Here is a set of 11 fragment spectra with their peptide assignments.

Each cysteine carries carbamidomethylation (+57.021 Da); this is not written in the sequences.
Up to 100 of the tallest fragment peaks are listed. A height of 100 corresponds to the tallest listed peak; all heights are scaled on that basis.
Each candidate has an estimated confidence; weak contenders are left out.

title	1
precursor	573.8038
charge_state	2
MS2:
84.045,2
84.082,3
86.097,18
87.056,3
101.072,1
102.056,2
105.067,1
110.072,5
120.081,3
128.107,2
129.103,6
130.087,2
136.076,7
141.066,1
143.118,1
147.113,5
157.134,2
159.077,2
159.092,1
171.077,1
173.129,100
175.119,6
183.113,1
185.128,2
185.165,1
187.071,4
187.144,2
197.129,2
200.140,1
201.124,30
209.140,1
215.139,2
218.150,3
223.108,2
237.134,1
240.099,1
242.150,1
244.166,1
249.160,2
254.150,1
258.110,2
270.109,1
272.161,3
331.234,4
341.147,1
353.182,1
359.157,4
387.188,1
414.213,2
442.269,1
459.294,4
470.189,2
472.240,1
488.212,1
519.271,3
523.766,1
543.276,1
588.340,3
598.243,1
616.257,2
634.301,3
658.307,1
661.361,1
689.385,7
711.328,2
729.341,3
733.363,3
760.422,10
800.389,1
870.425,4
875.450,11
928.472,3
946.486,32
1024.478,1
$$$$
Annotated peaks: 147.113 y1+ +K | 218.150 y2+ +A | 331.234 y3+ +L | 459.294 y4+ +Q | 588.340 y5+ +E | 689.385 y6+ +T | 760.422 y7+ +A | 875.450 y8+ +D | 946.486 y9+ +A | 201.124 b2+ +SI | 272.161 b3+ +A | 387.188 b4+ +D | 129.103 y1-H2O+ | 130.087 y1-NH3+ | 200.140 y2-H2O+ | 442.269 y4-NH3+ | 928.472 y9-H2O+ | 183.113 b2-H2O+ | 254.150 b3-H2O+ | 173.129 a2+ | 244.166 a3+ | 157.134 internal IA-CO | 159.077 internal AD-CO | 185.128 internal IA | 187.071 internal AD | 240.099 internal EQ-H2O | 242.150 internal QL | 258.110 internal EQ | 341.147 internal TEQ-H2O | 359.157 internal TEQ | 472.240 internal TEQL | 84.045 Imm-E-H2O | 84.082 Imm-K-NH3 | 86.097 Imm-L/I | 101.072 Imm-Q | 102.056 Imm-E
Top candidate: SIADATEQLAK
Estimated confidence: almost certain, 99%
Monoisotopic mass: 1145.5928 Da

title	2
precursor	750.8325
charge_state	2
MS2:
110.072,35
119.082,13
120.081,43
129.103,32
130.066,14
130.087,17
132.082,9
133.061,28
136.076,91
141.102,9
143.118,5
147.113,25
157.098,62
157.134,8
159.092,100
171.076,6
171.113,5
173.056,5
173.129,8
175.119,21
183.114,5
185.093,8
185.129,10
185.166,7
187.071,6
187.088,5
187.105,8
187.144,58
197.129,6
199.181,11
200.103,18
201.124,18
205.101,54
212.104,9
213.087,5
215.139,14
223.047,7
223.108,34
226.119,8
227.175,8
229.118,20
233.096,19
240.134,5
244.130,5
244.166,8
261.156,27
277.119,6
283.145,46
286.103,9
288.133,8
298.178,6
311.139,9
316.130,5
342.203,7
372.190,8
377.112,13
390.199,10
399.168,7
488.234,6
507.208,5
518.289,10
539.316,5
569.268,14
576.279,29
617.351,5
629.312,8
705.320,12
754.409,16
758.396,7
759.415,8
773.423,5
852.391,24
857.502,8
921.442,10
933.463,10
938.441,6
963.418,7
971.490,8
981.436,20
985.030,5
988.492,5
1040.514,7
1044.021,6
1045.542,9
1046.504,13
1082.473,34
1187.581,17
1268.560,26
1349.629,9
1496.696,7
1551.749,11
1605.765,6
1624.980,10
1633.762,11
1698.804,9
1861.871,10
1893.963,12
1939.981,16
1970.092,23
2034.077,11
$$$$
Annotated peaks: 147.113 y1+ +K | 261.156 y2+ +N | 390.199 y3+ +E | 576.279 y4+ +W | 705.320 y5+ +E | 852.391 y6+ +F | 981.436 y7+ +E | 1082.473 y8+ +T | 1268.560 y9+ +W | 233.096 b2+ +TM | 129.103 y1-H2O+ | 130.087 y1-NH3+ | 244.130 y2-NH3+ | 372.190 y3-H2O+ | 963.418 y7-H2O+ | 205.101 a2+ | 507.208 internal TEFE | 120.081 Imm-F | 159.092 Imm-W
Top candidate: TMWTEFEWENK
Estimated confidence: almost certain, 99%
Monoisotopic mass: 1499.6391 Da

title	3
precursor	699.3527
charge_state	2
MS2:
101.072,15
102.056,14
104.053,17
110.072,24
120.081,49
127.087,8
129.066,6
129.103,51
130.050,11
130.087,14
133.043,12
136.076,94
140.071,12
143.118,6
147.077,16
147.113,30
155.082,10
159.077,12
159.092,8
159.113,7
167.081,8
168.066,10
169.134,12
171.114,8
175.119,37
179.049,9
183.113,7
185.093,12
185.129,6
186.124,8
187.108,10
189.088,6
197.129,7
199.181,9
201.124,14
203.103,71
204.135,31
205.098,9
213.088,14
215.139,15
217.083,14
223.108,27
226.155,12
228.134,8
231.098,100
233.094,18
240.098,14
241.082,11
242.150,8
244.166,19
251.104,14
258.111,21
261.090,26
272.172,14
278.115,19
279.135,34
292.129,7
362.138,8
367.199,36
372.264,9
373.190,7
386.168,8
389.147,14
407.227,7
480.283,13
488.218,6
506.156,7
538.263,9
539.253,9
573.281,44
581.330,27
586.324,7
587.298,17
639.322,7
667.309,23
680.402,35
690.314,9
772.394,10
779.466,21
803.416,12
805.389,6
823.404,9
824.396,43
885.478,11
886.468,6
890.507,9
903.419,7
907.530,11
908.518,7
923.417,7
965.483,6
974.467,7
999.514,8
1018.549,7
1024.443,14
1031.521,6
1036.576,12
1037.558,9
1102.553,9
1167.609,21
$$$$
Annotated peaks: 147.113 y1+ +K | 204.135 y2+ +G | 367.199 y3+ +Y | 480.283 y4+ +L | 581.330 y5+ +T | 680.402 y6+ +V | 779.466 y7+ +V | 907.530 y8+ +Q | 1036.576 y9+ +E | 1167.609 y10+ +M | 231.098 b2+ +TE | 362.138 b3+ +M | 1031.521 b9+ | 129.103 y1-H2O+ | 130.087 y1-NH3+ | 186.124 y2-H2O+ | 187.108 y2-NH3+ | 890.507 y8-NH3+ | 1018.549 y9-H2O+ | 213.088 b2-H2O+ | 203.103 a2+ | 389.147 internal MEQ | 488.218 internal MEQV | 101.072 Imm-Q | 102.056 Imm-E | 104.053 Imm-M | 136.076 Imm-Y
Top candidate: TEMEQVVTLYGK
Estimated confidence: almost certain, 99%
Monoisotopic mass: 1396.6908 Da

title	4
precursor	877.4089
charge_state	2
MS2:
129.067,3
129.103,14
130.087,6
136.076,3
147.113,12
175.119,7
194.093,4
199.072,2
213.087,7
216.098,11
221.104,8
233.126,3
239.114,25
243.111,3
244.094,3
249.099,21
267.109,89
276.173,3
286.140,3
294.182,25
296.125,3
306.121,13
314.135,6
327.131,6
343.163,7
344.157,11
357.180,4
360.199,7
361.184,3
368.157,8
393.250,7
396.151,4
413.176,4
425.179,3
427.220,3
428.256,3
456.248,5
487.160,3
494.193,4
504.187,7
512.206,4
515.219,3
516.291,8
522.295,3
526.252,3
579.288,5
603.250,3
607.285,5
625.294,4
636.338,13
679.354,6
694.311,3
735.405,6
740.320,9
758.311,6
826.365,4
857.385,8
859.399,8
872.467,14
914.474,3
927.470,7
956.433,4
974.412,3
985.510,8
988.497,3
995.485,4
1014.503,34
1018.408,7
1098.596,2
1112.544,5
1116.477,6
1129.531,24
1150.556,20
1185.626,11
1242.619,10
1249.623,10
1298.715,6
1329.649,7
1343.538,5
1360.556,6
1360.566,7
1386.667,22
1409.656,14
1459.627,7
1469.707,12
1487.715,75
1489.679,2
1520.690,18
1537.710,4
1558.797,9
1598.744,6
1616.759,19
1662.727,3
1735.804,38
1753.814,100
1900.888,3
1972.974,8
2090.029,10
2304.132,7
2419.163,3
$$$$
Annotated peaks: 175.119 y1+ +R | 360.199 y3+ +AN | 516.291 y5+ +GV | 679.354 y6+ +Y | 927.470 y8+ +FT | 1014.503 y9+ +S | 1129.531 y10+ +D | 1242.619 y11+ +I | 1329.649 y12+ +S | 1386.667 y13+ +G | 1487.715 y14+ +T | 1616.759 y15+ +E | 267.109 b2+ +HE | 368.157 b3+ +T | 425.179 b4+ +G | 512.206 b5+ +S | 625.294 b6+ +I | 740.320 b7+ +D | 1469.707 y14-H2O+ | 1598.744 y15-H2O+ | 249.099 b2-H2O+ | 607.285 b6-H2O+ | 239.114 a2+ | 1753.814 precursor+ | 136.076 Imm-Y
Top candidate: HETGSIDSFTYGVANR
Estimated confidence: almost certain, 99%
Monoisotopic mass: 1752.8067 Da

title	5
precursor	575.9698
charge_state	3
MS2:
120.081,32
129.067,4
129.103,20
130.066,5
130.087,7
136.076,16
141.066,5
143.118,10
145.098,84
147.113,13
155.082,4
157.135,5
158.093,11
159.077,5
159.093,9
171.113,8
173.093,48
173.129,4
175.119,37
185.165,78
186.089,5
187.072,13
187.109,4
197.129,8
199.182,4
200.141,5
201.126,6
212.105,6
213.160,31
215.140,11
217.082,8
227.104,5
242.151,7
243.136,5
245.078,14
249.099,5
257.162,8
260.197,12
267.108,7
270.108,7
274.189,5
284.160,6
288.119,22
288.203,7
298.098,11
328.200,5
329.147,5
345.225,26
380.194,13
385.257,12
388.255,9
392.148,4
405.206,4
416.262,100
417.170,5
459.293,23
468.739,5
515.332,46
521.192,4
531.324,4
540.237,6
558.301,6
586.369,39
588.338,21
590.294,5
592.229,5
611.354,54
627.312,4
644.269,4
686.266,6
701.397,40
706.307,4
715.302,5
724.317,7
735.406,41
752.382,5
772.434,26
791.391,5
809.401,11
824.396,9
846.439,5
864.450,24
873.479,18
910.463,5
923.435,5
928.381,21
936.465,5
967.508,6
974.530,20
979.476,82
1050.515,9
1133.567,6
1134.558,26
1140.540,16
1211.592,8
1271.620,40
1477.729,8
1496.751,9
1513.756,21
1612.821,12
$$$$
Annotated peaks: 175.119 y1+ +R | 274.189 y2+ +V | 345.225 y3+ +A | 416.262 y4+ +A | 515.332 y5+ +V | 586.369 y6+ +A | 701.397 y7+ +D | 772.434 y8+ +A | 873.479 y9+ +T | 974.530 y10+ +T | 1134.558 y11+ +C | 1271.620 y12+ +H | 1513.756 y14+ +LE | 1612.821 y15+ +V | 213.160 b2+ +IV | 752.382 b6+ | 1140.540 b10+ | 158.093 y1-NH3+ | 257.162 y2-NH3+ | 328.200 y3-NH3+ | 627.312 y12-H2O++ | 936.465 b8-H2O+ | 468.739 b8-H2O++ | 185.165 a2+ | 143.118 internal AV-CO | 145.098 internal TA-CO | 155.082 internal TA-H2O | 159.077 internal AD-CO | 171.113 internal AV | 173.093 internal TA | 187.072 internal AD | 215.140 internal LE-CO | 242.151 internal AVA | 243.136 internal LE | 249.099 internal EH-H2O | 267.108 internal EH | 270.108 internal TAD-H2O | 288.119 internal TAD | 298.098 internal HC | 380.194 internal LEH
Top candidate: IVLEHCTTADAVAAVR
Estimated confidence: almost certain, 99%
Monoisotopic mass: 1724.8880 Da

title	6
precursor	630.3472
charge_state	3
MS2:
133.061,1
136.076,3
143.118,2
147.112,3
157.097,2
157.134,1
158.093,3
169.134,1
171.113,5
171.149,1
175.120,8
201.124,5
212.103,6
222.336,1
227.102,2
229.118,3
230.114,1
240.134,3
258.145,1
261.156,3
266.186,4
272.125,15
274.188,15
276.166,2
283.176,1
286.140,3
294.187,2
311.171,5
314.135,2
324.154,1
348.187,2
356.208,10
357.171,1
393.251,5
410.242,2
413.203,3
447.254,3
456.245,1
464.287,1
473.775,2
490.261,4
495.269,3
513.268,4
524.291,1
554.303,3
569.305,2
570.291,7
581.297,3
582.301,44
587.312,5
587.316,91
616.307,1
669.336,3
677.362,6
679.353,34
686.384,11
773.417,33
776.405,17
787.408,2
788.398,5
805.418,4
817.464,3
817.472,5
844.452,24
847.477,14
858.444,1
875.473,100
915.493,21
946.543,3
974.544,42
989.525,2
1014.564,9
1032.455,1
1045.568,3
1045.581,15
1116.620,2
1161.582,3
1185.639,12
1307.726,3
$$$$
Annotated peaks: 175.120 y1+ +R | 274.188 y2+ +V | 490.261 y4+ +SE | 587.316 y5+ +P | 686.384 y6+ +V | 773.417 y7+ +S | 844.452 y8+ +A | 915.493 y9+ +A | 1014.564 y10+ +V | 1307.726 y13+ +PPV | 356.208 b3+ +RAQ | 582.301 b5+ +PE | 679.353 b6+ +P | 776.405 b7+ +P | 875.473 b8+ +V | 974.544 b9+ +V | 1045.581 b10+ +A | 1116.620 b11+ +A | 158.093 y1-NH3+ | 569.305 y5-H2O+ | 570.291 y5-NH3+ | 858.444 b8-NH3+ | 1185.639 b12-H2O+ | 554.303 a5+ | 847.477 a8+ | 946.543 a9+ | 143.118 internal VA-CO | 171.113 internal VA | 201.124 internal EV-CO | 212.103 internal AAS-H2O | 227.102 internal PE | 229.118 internal EV | 230.114 internal AAS | 240.134 internal ASV-H2O | 258.145 internal ASV | 314.135 internal PSE | 324.154 internal PEP | 393.251 internal PPVV | 413.203 internal VPSE | 464.287 internal PPVVA
Top candidate: RAQPEPPVVAASVPSEVR
Estimated confidence: almost certain, 99%
Monoisotopic mass: 1888.0167 Da

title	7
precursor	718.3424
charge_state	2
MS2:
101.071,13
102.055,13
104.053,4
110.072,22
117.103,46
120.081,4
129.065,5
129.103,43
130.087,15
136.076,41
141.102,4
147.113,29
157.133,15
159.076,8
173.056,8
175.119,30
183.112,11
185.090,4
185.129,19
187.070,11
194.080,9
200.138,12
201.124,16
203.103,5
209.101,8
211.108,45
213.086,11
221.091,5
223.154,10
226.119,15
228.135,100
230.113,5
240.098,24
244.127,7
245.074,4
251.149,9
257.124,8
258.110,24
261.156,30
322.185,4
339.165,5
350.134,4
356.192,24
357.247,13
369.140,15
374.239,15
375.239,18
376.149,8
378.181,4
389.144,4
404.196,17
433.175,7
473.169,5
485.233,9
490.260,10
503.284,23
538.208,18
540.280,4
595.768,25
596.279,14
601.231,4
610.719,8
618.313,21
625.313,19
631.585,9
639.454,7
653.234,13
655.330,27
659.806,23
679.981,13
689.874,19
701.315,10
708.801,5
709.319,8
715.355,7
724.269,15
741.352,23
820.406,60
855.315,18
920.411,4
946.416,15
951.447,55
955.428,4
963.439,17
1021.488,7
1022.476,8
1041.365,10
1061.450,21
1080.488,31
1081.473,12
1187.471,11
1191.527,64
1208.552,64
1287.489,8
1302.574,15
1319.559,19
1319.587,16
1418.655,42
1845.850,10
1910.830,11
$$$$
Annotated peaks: 147.113 y1+ +K | 261.156 y2+ +N | 374.239 y3+ +L | 503.284 y4+ +E | 618.313 y5+ +D | 820.406 y7+ +TT | 951.447 y8+ +M | 1080.488 y9+ +E | 1208.552 y10+ +Q | 228.135 b2+ +VQ | 356.192 b3+ +Q | 485.233 b4+ +E | 129.103 y1-H2O+ | 130.087 y1-NH3+ | 244.127 y2-NH3+ | 1191.527 y10-NH3+ | 595.768 y10-H2O++ | 1319.587 y11-NH3+ | 659.806 y11-H2O++ | 211.108 b2-NH3+ | 339.165 b3-NH3+ | 200.138 a2+ | 101.071 Imm-Q | 102.055 Imm-E | 104.053 Imm-M
Top candidate: VQQEMTTDELNK
Estimated confidence: almost certain, 99%
Monoisotopic mass: 1434.6661 Da

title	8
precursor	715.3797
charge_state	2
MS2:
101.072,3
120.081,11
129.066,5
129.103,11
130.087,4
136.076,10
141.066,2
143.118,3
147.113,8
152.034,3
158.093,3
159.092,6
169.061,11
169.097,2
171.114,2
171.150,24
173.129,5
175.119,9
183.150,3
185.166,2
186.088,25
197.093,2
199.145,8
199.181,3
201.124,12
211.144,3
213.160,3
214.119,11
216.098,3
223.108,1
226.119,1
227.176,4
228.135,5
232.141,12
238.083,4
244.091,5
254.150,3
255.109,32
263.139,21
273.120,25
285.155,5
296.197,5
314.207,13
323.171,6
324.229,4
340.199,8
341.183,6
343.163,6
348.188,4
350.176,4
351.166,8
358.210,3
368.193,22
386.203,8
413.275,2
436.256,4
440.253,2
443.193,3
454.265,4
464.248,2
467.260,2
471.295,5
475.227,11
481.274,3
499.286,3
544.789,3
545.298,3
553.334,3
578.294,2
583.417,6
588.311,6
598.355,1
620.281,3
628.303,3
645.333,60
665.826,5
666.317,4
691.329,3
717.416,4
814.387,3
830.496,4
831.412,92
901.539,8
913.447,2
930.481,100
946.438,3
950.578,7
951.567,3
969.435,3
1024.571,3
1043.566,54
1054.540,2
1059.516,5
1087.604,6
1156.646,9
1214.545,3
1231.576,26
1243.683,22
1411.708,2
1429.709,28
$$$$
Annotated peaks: 175.119 y1+ +R | 232.141 y2+ +G | 475.227 y4+ +NE | 588.311 y5+ +I | 645.333 y6+ +G | 323.171 y6++ | 831.412 y7+ +W | 930.481 y8+ +V | 1043.566 y9+ +I | 1156.646 y10+ +L | 1243.683 y11+ +S | 186.088 b2+ +GQ | 273.120 b3+ +S | 386.203 b4+ +L | 499.286 b5+ +I | 598.355 b6+ +V | 628.303 y6-NH3+ | 814.387 y7-NH3+ | 913.447 y8-NH3+ | 169.061 b2-NH3+ | 255.109 b3-H2O+ | 368.193 b4-H2O+ | 481.274 b5-H2O+ | 158.093 a2+ | 358.210 a4+ | 471.295 a5+ | 143.118 internal GI-CO | 171.114 internal GI | 173.129 internal SL-CO | 185.166 internal IV-CO | 199.181 internal LI-CO | 201.124 internal SL | 213.160 internal IV | 216.098 internal QS | 227.176 internal LI | 228.135 internal IN | 244.091 internal NE | 285.155 internal GIN | 296.197 internal SLI-H2O | 314.207 internal SLI | 413.275 internal SLIV | 101.072 Imm-Q | 159.092 Imm-W
Top candidate: GQSLIVWGINEGR picked at isotope +1
Estimated confidence: highly likely, 90%
Monoisotopic mass: 1427.7521 Da

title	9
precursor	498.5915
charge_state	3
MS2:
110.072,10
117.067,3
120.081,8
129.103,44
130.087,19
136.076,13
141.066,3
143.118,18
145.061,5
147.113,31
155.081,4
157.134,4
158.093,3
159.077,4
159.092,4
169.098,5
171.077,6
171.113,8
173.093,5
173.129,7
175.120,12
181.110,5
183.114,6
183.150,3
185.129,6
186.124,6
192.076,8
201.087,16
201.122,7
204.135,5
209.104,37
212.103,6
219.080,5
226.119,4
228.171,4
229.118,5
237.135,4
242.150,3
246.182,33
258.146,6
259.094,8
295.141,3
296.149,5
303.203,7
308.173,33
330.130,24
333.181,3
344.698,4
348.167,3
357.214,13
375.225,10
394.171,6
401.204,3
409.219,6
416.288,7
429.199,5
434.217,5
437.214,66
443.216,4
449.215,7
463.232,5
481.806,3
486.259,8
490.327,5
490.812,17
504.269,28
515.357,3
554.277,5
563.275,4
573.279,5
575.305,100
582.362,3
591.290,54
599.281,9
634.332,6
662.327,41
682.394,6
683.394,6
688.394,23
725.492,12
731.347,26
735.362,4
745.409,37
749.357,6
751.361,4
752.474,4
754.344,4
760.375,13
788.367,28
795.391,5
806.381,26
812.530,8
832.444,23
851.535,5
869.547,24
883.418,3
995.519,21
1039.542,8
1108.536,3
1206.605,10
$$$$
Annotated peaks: 147.113 y1+ +K | 246.182 y2+ +V | 375.225 y3+ +E | 504.269 y4+ +E | 575.305 y5+ +A | 688.394 y6+ +L | 344.698 y6++ | 745.409 y7+ +G | 832.444 y8+ +S | 209.104 b2+ +AH | 308.173 b3+ +V | 437.214 b4+ +E | 591.290 b6+ +PG | 296.149 b6++ | 662.327 b7+ +A | 749.357 b8+ +S | 806.381 b9+ +G | 129.103 y1-H2O+ | 130.087 y1-NH3+ | 228.171 y2-H2O+ | 357.214 y3-H2O+ | 486.259 y4-H2O+ | 1039.542 y11-H2O+ | 634.332 y13-H2O++ | 573.279 b6-H2O+ | 731.347 b8-H2O+ | 788.367 b9-H2O+ | 181.110 a2+ | 409.219 a4+ | 117.067 internal SG-CO | 141.066 internal AS-H2O | 143.118 internal GL-CO | 145.061 internal SG | 155.081 internal PG | 157.134 internal LA-CO | 159.077 internal AS | 171.113 internal GL | 173.093 internal AE-CO | 185.129 internal LA | 201.087 internal AE | 201.122 internal VE-CO | 226.119 internal PGA | 229.118 internal VE | 237.135 internal HV | 242.150 internal GLA | 258.146 internal SGL | 259.094 internal EE | 330.130 internal AEE | 429.199 internal AEEV | 443.216 internal LAEE | 463.232 internal HVEP | 110.072 Imm-H
Top candidate: AHVEPGASGLAEEVK
Estimated confidence: almost certain, 99%
Monoisotopic mass: 1492.7522 Da

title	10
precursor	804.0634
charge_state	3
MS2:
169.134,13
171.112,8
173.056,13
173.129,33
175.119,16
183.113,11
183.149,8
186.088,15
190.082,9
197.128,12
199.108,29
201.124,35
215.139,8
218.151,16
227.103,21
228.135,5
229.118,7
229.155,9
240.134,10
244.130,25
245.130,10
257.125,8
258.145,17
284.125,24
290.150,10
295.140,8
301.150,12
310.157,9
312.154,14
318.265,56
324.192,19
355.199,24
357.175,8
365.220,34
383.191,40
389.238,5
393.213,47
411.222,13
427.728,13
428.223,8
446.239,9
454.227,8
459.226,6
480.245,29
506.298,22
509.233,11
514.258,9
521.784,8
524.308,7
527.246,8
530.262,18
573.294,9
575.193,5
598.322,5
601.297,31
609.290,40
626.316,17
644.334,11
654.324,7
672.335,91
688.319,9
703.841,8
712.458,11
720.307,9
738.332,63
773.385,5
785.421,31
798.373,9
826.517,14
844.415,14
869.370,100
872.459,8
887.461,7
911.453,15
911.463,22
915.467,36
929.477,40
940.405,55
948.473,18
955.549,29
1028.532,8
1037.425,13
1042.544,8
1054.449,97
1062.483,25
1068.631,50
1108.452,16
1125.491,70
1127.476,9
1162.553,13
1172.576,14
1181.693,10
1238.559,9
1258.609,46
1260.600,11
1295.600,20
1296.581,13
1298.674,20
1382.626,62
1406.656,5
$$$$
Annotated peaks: 218.151 y2+ +AK | 365.220 y3+ +F | 183.113 y3++ | 480.245 y4+ +D | 609.290 y5+ +E | 738.332 y6+ +E | 869.370 y7+ +M | 940.405 y8+ +A | 1054.449 y9+ +N | 1125.491 y10+ +A | 1238.559 y11+ +L | 1295.600 y12+ +G | 1382.626 y13+ +S | 244.130 b3+ +SGV | 527.246 b6+ +PEG | 626.316 b7+ +V | 773.385 b8+ +F | 844.415 b9+ +A | 915.467 b10+ +A | 1028.532 b11+ +I | 201.124 y2-NH3+ | 1037.425 y9-NH3+ | 1108.452 y10-NH3+ | 509.233 b6-H2O+ | 598.322 a7+ | 887.461 a10+ | 798.373 precursor-NH3+++ | 169.134 internal VP-CO | 171.112 internal GL | 186.088 internal AN | 197.128 internal VP | 199.108 internal PE-CO | 227.103 internal PE | 240.134 internal ISG-H2O | 257.125 internal ANA | 258.145 internal ISG | 284.125 internal PEG | 290.150 internal FAA | 383.191 internal GVPE | 530.262 internal PEGVF | 601.297 internal PEGVFA
Top candidate: SGVPEGVFAAISGLANAMEEDFAK
Estimated confidence: almost certain, 99%
Monoisotopic mass: 2409.1522 Da

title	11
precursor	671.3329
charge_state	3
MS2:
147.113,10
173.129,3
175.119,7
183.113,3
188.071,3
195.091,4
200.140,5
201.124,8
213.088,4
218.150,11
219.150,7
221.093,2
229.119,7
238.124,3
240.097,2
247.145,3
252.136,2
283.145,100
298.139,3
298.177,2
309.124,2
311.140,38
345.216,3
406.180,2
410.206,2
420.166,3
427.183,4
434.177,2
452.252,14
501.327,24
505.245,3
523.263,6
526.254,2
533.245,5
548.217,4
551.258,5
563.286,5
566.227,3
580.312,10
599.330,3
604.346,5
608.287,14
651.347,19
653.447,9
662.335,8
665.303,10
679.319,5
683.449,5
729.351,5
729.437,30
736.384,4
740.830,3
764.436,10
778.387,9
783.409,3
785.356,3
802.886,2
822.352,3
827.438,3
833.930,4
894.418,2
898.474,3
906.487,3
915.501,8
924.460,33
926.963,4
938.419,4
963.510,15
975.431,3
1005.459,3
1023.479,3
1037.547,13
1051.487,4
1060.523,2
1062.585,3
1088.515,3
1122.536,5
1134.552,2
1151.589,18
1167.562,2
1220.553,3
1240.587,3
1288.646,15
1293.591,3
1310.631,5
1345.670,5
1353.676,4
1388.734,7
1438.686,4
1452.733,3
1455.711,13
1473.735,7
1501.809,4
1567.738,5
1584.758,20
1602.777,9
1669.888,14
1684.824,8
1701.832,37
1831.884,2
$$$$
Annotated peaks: 147.113 y1+ +K | 218.150 y2+ +A | 183.113 y3++ +F | 452.252 y4+ +S | 580.312 y5+ +Q | 651.347 y6+ +A | 764.436 y7+ +L | 924.460 y8+ +C | 1037.547 y9+ +I | 1151.589 y10+ +N | 1288.646 y11+ +H | 1345.670 y12+ +G | 1473.735 y13+ +Q | 1602.777 y14+ +E | 1701.832 y15+ +V | 311.140 b2+ +YF | 410.206 b3+ +V | 975.431 b8+ | 1088.515 b9+ +I | 200.140 y2-H2O+ | 201.124 y2-NH3+ | 563.286 y5-NH3+ | 1134.552 y10-NH3+ | 1455.711 y13-H2O+ | 1584.758 y14-H2O+ | 1684.824 y15-NH3+ | 1831.884 y16-NH3+ | 283.145 a2+ | 1060.523 a9+ | 219.150 internal FV-CO | 229.119 internal VE | 247.145 internal FV
Top candidate: YFVEQGHNICLAQSFAK
Estimated confidence: almost certain, 99%
Monoisotopic mass: 2010.9622 Da

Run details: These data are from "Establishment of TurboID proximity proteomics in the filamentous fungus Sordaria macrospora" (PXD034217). The sample derives from Sordaria macrospora. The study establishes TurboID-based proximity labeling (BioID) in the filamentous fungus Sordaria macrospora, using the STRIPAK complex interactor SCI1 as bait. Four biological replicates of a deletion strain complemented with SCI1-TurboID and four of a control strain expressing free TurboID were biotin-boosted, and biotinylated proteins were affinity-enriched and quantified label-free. Mycelium ground in liquid nitrogen, lysed, SDS-denatured; biotinylated proteins enriched on Strep-Tactin Sepharose, short SDS-PAGE, in-gel trypsin digest, C18 StageTips; nanoLC C18 50 cm, Q Exactive HF, HCD, label-free quantification (MaxQuant). Digestion enzyme: trypsin. For these measurements the instrument was Q Exactive HF. Multiply charged fragments may be listed at their singly charged m/z, since the data were charge-deconvoluted.